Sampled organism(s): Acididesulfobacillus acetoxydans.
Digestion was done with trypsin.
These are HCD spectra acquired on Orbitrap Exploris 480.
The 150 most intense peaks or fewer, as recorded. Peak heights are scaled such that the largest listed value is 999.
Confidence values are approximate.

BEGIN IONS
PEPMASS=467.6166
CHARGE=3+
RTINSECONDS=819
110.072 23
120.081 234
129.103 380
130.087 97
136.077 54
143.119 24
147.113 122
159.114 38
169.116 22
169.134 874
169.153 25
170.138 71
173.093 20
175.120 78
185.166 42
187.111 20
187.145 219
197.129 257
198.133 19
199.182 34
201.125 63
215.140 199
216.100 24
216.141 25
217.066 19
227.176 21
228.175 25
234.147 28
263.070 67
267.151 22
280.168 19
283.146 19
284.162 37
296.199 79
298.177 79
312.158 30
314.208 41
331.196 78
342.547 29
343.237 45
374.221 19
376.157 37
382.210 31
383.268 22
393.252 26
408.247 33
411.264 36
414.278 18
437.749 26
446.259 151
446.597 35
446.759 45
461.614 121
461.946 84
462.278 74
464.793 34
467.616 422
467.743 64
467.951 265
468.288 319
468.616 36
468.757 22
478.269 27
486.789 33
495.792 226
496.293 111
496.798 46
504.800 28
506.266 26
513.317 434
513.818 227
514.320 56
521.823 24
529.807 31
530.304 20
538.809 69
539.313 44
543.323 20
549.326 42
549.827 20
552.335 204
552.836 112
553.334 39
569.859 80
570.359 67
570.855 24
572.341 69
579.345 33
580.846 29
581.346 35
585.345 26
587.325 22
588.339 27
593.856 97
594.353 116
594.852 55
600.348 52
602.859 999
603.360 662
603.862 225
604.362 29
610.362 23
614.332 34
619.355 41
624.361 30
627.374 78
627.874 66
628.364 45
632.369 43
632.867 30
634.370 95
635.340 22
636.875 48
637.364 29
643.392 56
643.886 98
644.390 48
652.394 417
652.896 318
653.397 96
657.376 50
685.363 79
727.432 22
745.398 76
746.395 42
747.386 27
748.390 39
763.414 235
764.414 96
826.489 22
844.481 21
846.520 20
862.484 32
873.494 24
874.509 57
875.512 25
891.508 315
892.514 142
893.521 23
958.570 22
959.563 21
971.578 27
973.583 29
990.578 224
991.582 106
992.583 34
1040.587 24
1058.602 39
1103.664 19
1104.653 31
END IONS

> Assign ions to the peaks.
120.081 F immonium | 129.103 y1-H2O | 130.087 y1-NH3 | 147.113 y1 | 169.134 a2 | 170.138 a2 M+1 | 187.145 internal-TL-CO | 197.129 b2 | 198.133 b2 M+1 | 201.125 internal-VT | 215.140 internal-TL | 216.141 internal-TL M+1 | 234.147 y2 | 280.168 b3-H2O | 296.199 internal-VTL-H2O | 298.177 b3 | 314.208 internal-VTL | 331.196 y3 | 382.210 y6++ | 383.268 a4 | 393.252 b4-H2O | 411.264 b4 | 437.749 y7-NH3++ | 446.259 y7++ | 446.759 y7++ M+1 | 461.614 parent-H2O+++ | 461.946 parent-H2O+++ M+1 | 462.278 parent-H2O+++ M+2 | 467.616 parent+++ | 467.951 parent+++ M+1 | 468.288 parent+++ M+2 | 478.269 y4 | 486.789 y8-H2O++ | 495.792 y8++ | 496.293 y8++ M+1 | 496.798 y8++ M+2 | 513.317 internal-VKER | 514.320 internal-VKER M+1 | 552.335 y9++ | 552.836 y9++ M+1 | 553.334 y9++ M+2 | 593.856 y10-H2O++ | 594.353 y10-H2O++ M+1 | 594.852 y10-H2O++ M+2 | 602.859 y10++ | 603.360 y10++ M+1 | 603.862 y10++ M+2 | 604.362 y10++ M+3 | 619.355 b11-NH3++ | 634.370 y5 | 643.392 y11-H2O++ | 643.886 y11-NH3++ | 644.390 y11-NH3++ M+1 | 652.394 y11++ | 652.896 y11++ M+1 | 653.397 y11++ M+2 | 745.398 y6-H2O | 746.395 y6-H2O M+1 | 763.414 y6 | 764.414 y6 M+1 | 873.494 y7-H2O | 891.508 y7 | 892.514 y7 M+1 | 893.521 y7 M+2 | 990.578 y8 | 991.582 y8 M+1 | 992.583 y8 M+2 | 1103.664 y9

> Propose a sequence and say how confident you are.
PVTLVKERFPSK
Confidence: 0.99
Another precursor seems to contribute: ALRGESAFGTAPVK, 3+, precursor 468.60. Ions: 343.237 y3 | 572.341 y6 | 614.332 b6 | 685.363 b7